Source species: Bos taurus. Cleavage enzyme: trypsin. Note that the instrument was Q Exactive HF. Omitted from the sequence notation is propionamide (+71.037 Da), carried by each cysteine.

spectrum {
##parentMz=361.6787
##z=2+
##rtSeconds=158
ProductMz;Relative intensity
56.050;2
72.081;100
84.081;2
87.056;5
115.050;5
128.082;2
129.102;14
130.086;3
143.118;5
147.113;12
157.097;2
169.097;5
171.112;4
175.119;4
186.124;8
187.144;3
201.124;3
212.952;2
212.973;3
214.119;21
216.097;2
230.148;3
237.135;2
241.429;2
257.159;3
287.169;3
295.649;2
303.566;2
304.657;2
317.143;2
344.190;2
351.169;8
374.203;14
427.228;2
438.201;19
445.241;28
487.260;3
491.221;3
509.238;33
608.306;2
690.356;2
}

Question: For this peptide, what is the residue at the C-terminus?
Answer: Lysine, symbol K.

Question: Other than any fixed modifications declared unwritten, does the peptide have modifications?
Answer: Yes, list oxidation on M7.

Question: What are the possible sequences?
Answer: GGVASGM[+15.9949]K (99%)

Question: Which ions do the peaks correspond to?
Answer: y1 +K at 147.113, y3 +GM[+15.9949] at 351.169, y4 +S at 438.201, y5 +A at 509.238, y6 +V at 608.306, y6^2 at 304.657, b2 +GG at 115.050, b3 +V at 214.119, y1-18 at 129.102, y1-17 at 130.086, y2-64 at 230.148, y3-64 at 287.169, y4-64 at 374.203, y5-64 at 445.241, y6-18^2 at 295.649, a2 at 87.056, a3 at 186.124, VA-28 internal at 143.118, GV internal at 157.097, VA internal at 171.112, ASG internal at 216.097, Imm-V at 72.081, Imm-K-17 at 84.081

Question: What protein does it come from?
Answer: Villin-1 (VIL1, Q3SZP7), residues 120 to 127; it is shared, with other genes numbering 1.

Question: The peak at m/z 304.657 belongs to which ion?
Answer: Identity of m/z 304.657: y6^2 - the last 6 residues (VASGMK), charge 2+.

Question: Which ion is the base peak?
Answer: The annotation at m/z 72.081 is Imm-V, which stands for the immonium ion of valine.

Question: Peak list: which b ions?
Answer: b2 and b3.